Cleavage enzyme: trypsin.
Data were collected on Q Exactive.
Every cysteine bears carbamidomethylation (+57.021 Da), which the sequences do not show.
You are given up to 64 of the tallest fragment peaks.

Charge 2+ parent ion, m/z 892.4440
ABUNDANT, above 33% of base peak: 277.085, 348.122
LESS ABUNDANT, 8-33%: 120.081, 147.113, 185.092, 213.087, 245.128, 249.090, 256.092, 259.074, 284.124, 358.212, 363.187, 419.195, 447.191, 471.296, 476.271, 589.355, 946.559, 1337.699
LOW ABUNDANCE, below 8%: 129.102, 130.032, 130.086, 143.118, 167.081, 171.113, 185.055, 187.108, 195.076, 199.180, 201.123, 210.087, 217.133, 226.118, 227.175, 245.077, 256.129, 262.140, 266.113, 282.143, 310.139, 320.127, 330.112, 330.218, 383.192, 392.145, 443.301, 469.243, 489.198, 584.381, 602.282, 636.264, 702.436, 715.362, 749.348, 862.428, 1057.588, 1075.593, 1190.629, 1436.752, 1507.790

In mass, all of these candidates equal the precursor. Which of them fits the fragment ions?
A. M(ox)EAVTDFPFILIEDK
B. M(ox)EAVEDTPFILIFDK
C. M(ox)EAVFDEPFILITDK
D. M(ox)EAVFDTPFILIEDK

M(ox)EAVFDEPFILITDK (C).

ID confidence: 99%
What each peak is: imm(F) = 120.081; y1-H2O = 129.102; y1-NH3 = 130.086; AV-CO internal = 143.118; y1 = 147.113; AV internal = 171.113; IL-CO internal = 199.180; b2-CH4SO = 213.087; PF-CO internal = 217.133; IL internal = 227.175; DE internal = 245.077; PF internal = 245.128; a2 = 249.090; b2-H2O = 259.074; y2 = 262.140; b2 = 277.085; b3-CH4SO = 284.124; a3 = 320.127; b3-H2O = 330.112; b3 = 348.122; PFI internal = 358.212; y3 = 363.187; b4-CH4SO = 383.192; FDE internal = 392.145; a4 = 419.195; b4 = 447.191; PFIL internal = 471.296; y4 = 476.271; FDEP internal = 489.198; PFILI internal = 584.381; y5 = 589.355; y6 = 702.436; y8 = 946.559; y9-H2O = 1057.588; y9 = 1075.593; y10 = 1190.629; y11 = 1337.699; y13 = 1507.790